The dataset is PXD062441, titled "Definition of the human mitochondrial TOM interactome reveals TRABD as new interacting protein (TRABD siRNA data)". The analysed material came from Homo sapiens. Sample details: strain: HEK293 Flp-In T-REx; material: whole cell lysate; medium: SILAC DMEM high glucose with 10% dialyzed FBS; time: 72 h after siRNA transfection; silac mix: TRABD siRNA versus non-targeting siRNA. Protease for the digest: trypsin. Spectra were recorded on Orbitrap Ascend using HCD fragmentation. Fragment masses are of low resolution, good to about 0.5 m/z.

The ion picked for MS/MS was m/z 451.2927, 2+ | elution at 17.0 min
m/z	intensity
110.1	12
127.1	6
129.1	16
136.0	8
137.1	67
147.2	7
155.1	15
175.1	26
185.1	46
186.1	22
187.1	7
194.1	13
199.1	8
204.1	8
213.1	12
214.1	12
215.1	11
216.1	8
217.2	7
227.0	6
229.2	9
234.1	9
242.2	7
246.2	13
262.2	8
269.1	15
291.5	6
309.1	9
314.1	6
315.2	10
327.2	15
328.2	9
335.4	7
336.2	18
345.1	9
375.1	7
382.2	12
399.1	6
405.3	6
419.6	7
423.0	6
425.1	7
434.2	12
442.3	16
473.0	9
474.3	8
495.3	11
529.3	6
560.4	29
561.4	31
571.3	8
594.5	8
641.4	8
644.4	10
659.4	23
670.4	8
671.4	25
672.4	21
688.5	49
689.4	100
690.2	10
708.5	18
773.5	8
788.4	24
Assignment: GK(+8)NVLINK(+8)
Posterior probability: 0.90
Runners-up: none
Modified residues: a heavy SILAC label on K2 and a heavy SILAC label on K8
Theoretical neutral mass: 900.5727 Da
Precursor mass error: -2.1 ppm
Share of listed intensity explained: 18%
Backbone bonds with an ion: 6 of 7
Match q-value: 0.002
Protein's organism: Homo sapiens
Precursor neutral mass: 900.571 Da
Peak assignments: 137.1 y1-H2O | 155.1 y1 | 194.1 b2 | 269.1 y2 | 382.2 y3 | 423.0 y7^2+ | 442.3 prec-H2O^2+ | 495.3 y4 | 708.5 y6